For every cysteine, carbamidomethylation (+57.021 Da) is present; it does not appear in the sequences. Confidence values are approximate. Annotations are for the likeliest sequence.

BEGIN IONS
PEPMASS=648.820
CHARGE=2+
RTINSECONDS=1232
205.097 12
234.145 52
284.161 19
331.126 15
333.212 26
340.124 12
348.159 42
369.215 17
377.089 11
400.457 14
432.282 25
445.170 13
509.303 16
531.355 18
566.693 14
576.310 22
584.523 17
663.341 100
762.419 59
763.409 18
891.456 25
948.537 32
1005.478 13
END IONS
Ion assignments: y4 (576.310), y5 +S (663.341), y6 +V (762.419), y7 +E (891.456), b2 +GF (205.097), int(SNE) (331.126)
Candidate sequences:
1. GFSNEVSSK(lac)NR, probability 0.85
2. another sequence or form, probability 0.15
Modifications: lactylation on K9
Formula: C53H85N17O21
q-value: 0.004
Order not shown by the fragments: G1-F2, S3-N4, S8-R11

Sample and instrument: The analysed material came from Homo sapiens. Sample details: strain: HepG2; material: cells; health: hepatoblastoma; genotype: wild type; extract: lysine lactylation peptide enrichment (pan anti-Kla). Digested with trypsin. The fragmentation method was HCD, and the measurements were made on Q Exactive HF.